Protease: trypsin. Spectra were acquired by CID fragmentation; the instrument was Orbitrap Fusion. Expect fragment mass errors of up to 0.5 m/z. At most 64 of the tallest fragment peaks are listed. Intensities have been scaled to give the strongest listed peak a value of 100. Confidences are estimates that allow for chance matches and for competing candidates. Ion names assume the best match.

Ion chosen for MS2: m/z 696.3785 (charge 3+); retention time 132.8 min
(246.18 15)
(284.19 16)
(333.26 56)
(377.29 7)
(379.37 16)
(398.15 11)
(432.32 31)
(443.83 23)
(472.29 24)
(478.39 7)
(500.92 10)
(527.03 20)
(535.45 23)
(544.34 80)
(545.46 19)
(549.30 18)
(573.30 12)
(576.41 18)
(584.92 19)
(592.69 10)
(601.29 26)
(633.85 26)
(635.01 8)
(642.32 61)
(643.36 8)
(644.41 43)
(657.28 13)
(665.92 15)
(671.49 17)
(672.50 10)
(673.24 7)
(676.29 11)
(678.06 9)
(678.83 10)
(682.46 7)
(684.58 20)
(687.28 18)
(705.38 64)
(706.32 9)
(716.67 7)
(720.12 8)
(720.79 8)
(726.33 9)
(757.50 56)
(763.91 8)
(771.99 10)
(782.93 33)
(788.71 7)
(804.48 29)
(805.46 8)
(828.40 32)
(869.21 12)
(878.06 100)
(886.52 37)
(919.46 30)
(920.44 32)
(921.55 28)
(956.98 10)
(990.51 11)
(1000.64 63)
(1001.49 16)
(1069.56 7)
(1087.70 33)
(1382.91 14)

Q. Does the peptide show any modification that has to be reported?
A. Yes, it bears a TMT 6/10/11-plex tag on the N-terminus and carbamidomethylation on C12.

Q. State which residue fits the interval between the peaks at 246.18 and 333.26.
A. The distance between the peaks is 87.08, which fits the residue mass of serine (S), 87.03.

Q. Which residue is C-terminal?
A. Arginine (R)

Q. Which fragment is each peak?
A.
246.18: y(2)
333.26: y(3)
379.37: b(5)^2+
432.32: y(4)
443.83: b(6)^2+
500.92: b(7)^2+
535.45: y(10)-H2O^2+
544.34: y(10)^2+
549.30: b(8)^2+
573.30: b(3)
584.92: b(9)^2+
601.29: y(11)^2+
642.32: b(10)^2+
644.41: b(4)
665.92: y(12)^2+
705.38: y(6)
706.32: y(6) M+1
757.50: b(5)
771.99: b(12)^2+
804.48: y(7)
805.46: y(7) M+1
828.40: b(13)^2+
869.21: b(14)-H2O^2+
878.06: b(14)^2+
886.52: b(6)
919.46: y(8)
956.98: b(16)^2+
990.51: y(9)
1000.64: b(7)
1001.49: b(7) M+1
1069.56: y(10)-H2O
1087.70: y(10)
1382.91: b(11)

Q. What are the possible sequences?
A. [+229.1629]-MIVAIENPADVC[+57.0215]IVSAR, confident, 99%